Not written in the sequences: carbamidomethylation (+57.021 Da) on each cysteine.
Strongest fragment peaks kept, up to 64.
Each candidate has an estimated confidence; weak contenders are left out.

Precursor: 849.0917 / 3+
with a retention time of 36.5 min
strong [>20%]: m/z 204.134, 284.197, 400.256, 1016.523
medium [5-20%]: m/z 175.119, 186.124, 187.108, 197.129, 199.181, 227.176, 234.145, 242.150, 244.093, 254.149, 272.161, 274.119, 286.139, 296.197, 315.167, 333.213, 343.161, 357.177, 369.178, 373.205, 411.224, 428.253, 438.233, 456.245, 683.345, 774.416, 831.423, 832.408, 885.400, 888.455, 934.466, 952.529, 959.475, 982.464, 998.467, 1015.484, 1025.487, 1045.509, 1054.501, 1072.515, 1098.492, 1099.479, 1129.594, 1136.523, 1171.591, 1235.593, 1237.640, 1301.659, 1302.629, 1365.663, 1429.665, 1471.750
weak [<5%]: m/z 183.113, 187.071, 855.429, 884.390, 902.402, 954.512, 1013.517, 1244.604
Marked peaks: {"y2": 234.145, "b3": 242.150, "y3": 333.213, "b4": 357.177, "a5": 428.253, "b5-H2O": 438.233, "b5": 456.245, "y18 2+": 959.475, "y20-CH4SO 2+": 1013.517, "y20 2+": 1045.509, "y11": 1136.523, "y12-CH4SO": 1171.591, "y12": 1235.593, "y14": 1429.665}
Leading candidate: LGADVTAVEFLGHVGGQGIDM(+15.99)EVSK [probable, 90%]
Chemical formula: C110H177N29O38S | Calculated monoisotopic mass: 2544.2530 Da | Error: +0.1 ppm | Intensity explained: 19% | Bond coverage: 9 of 24 | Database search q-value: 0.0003 | Observed mass: 2544.253 Da | Order not fixed by the main ion series: L1-A3, T6-A7, V8-L11, G12-H13, G15-E22, S24-K25
Further peaks fit a co-eluting peptide: ILGLGDLGANGM(+15.99)GIPVGK (2+), giving y2 204.134, b2 227.176, b3 284.197, y4 400.256, y8 774.416, y9 888.455, y11 1016.523, y14 1301.659, y16 1471.750

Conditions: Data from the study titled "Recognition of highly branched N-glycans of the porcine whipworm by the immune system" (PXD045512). The biological source of the sample is Trichuris suis. The peptides come from proteins digested with trypsin. The data come from Q Exactive.